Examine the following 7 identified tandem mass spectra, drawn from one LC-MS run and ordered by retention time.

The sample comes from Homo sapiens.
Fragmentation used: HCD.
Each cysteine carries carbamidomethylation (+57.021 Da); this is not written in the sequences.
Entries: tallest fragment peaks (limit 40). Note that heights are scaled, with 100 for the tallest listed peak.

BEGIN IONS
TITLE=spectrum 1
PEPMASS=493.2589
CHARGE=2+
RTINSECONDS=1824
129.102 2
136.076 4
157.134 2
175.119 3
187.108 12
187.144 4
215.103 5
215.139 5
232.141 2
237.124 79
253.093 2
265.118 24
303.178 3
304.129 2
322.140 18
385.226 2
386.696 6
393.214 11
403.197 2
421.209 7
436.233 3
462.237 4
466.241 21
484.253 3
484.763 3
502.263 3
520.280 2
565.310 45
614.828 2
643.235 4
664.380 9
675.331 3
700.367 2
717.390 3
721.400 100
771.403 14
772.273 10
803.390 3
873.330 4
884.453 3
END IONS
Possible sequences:
#1 TYGVVYAGR: 0.99
Backbone bonds with an ion: 7 of 8 | Protein's organism: Homo sapiens
Explained peaks: 175.119 (y1), 232.141 (y2), 303.178 (y3), 466.241 (y4), 565.310 (y5), 664.380 (y6), 721.400 (y7), 265.118 (b2), 322.140 (b3), 421.209 (b4), 520.280 (b5), 304.129 (b3-H2O), 403.197 (b4-H2O), 502.263 (b5-H2O), 237.124 (a2), 393.214 (a4), 484.253 (prec-H2O++), 136.076 (imm. Y)

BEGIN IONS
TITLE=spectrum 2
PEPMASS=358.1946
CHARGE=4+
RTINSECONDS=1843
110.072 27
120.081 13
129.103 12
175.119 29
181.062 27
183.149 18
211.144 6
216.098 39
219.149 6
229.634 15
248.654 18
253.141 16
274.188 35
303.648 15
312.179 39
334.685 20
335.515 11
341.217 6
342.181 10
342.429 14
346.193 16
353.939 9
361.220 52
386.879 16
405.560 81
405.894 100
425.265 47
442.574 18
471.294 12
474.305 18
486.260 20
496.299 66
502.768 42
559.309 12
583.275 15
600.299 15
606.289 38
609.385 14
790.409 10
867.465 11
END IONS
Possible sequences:
#1 SQPLHEEIALHR: 0.99
Backbone bonds with an ion: 9 of 11 | Protein's organism: Homo sapiens
Explained peaks: 175.119 (y1), 312.179 (y2), 425.265 (y3), 496.299 (y4), 248.654 (y4++), 609.385 (y5), 867.465 (y7), 502.768 (y8++), 335.515 (y8+++), 559.309 (y9++), 405.560 (y10+++), 216.098 (b2), 353.939 (prec-NH3++++), 183.149 (internal PL-CO), 211.144 (internal PL), 606.289 (internal PLHEE), 110.072 (imm. H), 405.894 (y10+++ M+1)

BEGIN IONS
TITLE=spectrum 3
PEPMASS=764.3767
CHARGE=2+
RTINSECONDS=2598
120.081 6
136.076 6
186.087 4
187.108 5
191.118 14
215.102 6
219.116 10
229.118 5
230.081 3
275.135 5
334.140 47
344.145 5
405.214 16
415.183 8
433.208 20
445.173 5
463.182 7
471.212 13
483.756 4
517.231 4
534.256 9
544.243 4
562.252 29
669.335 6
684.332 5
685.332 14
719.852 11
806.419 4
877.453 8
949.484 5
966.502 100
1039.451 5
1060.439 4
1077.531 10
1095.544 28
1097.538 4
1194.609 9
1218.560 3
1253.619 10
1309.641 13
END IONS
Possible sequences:
#1 AFDVEPSLHSGINAA: 0.99
Backbone bonds with an ion: 8 of 14 | Protein's organism: Homo sapiens
Explained peaks: 275.135 (y3), 669.335 (y7), 966.502 (y10), 483.756 (y10++), 1095.544 (y11), 1194.609 (y12), 1309.641 (y13), 219.116 (b2), 334.140 (b3), 433.208 (b4), 562.252 (b5), 1253.619 (b12), 684.332 (b13++), 719.852 (b14++), 949.484 (y10-NH3), 1077.531 (y11-H2O), 544.243 (b5-H2O), 191.118 (a2), 405.214 (a4), 534.256 (a5), 186.087 (internal NA), 187.108 (internal DV-CO), 215.102 (internal DV), 229.118 (internal VE), 344.145 (internal DVE), 120.081 (imm. F)

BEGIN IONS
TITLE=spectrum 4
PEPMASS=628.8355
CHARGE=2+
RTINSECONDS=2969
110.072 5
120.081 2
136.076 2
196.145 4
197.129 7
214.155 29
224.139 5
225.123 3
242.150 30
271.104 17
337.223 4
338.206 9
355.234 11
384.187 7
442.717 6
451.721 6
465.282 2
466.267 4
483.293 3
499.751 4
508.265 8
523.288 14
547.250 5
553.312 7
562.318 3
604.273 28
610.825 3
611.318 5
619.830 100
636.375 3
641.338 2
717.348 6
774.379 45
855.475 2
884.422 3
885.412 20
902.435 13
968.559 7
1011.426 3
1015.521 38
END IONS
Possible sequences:
#1 QILQGLGYLHD: 0.99
Backbone bonds with an ion: 8 of 10 | Protein's organism: Homo sapiens
Explained peaks: 271.104 (y2), 384.187 (y3), 547.250 (y4), 604.273 (y5), 774.379 (y7), 902.435 (y8), 451.721 (y8++), 1015.521 (y9), 508.265 (y9++), 242.150 (b2), 355.234 (b3), 483.293 (b4), 562.318 (b10++), 884.422 (y8-H2O), 885.412 (y8-NH3), 442.717 (y8-H2O++), 499.751 (y9-NH3++), 224.139 (b2-H2O), 225.123 (b2-NH3), 337.223 (b3-H2O), 338.206 (b3-NH3), 465.282 (b4-H2O), 466.267 (b4-NH3), 523.288 (b5-NH3), 636.375 (b6-NH3), 855.475 (b8-H2O), 968.559 (b9-H2O), 553.312 (b10-H2O++), 214.155 (a2), 619.830 (prec-H2O++), 110.072 (imm. H), 136.076 (imm. Y)

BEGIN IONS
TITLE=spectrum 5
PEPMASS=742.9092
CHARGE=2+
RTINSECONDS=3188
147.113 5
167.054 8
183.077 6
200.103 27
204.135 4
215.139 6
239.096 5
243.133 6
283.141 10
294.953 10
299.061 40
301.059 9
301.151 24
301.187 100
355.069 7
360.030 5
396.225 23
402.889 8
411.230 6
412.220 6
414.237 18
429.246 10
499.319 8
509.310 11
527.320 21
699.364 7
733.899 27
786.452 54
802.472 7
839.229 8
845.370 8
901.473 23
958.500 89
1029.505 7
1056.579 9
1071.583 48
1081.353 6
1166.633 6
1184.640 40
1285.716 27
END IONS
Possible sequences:
#1 AQTLLGDPFLQPGK: 0.99
Backbone bonds with an ion: 10 of 13 | Protein's organism: Homo sapiens
Explained peaks: 147.113 (y1), 204.135 (y2), 301.187 (y3), 429.246 (y4), 786.452 (y7), 901.473 (y8), 958.500 (y9), 1071.583 (y10), 1285.716 (y12), 200.103 (b2), 301.151 (b3), 414.237 (b4), 527.320 (b5), 699.364 (b7), 1056.579 (b10), 1184.640 (b11), 412.220 (y4-NH3), 183.077 (b2-NH3), 283.141 (b3-H2O), 396.225 (b4-H2O), 509.310 (b5-H2O), 1166.633 (b11-H2O), 733.899 (prec-H2O++), 215.139 (internal TL)

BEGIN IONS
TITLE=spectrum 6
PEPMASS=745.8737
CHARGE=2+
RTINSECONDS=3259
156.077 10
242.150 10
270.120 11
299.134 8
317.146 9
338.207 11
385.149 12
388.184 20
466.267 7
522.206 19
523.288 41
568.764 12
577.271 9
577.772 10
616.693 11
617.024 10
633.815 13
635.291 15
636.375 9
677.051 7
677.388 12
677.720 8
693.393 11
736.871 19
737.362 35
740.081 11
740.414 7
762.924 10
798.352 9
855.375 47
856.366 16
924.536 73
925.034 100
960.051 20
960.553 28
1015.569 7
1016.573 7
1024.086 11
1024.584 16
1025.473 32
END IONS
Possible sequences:
#1 [-17.0265]-QILQGLGYLHDNH: 0.99
Backbone bonds with an ion: 11 of 12 | Protein's organism: Homo sapiens
Explained peaks: 156.077 (y1), 270.120 (y2), 385.149 (y3), 522.206 (y4), 635.291 (y5), 798.352 (y6), 855.375 (y7), 1025.473 (y9), 577.271 (y10++), 633.815 (y11++), 338.207 (b3), 466.267 (b4), 523.288 (b5), 636.375 (b6), 693.393 (b7), 568.764 (y10-NH3++), 736.871 (prec-H2O++), 737.362 (prec-NH3++), 242.150 (internal LQ), 577.772 (y10++ M+1)

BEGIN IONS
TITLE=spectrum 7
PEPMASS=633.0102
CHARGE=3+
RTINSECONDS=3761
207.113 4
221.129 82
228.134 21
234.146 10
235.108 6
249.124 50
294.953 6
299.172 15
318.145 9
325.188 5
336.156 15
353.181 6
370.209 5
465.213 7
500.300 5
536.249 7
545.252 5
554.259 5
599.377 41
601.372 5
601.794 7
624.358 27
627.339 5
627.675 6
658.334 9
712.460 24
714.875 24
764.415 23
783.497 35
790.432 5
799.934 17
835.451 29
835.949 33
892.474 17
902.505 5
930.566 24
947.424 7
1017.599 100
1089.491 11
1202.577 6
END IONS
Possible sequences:
#1 INAAVLLIAAGQHFEDSK: 0.99
Backbone bonds with an ion: 10 of 17 | Protein's organism: Homo sapiens
Explained peaks: 234.146 (y2), 947.424 (y8), 1089.491 (y10), 545.252 (y10++), 1202.577 (y11), 601.794 (y11++), 658.334 (y12++), 714.875 (y13++), 764.415 (y14++), 799.934 (y15++), 835.451 (y16++), 892.474 (y17++), 228.134 (b2), 299.172 (b3), 370.209 (b4), 465.213 (y8-H2O++), 536.249 (y10-H2O++), 353.181 (b4-NH3), 627.339 (prec-NH3+++), 627.675 (prec-NH3+++ M+1), 835.949 (y16++ M+1)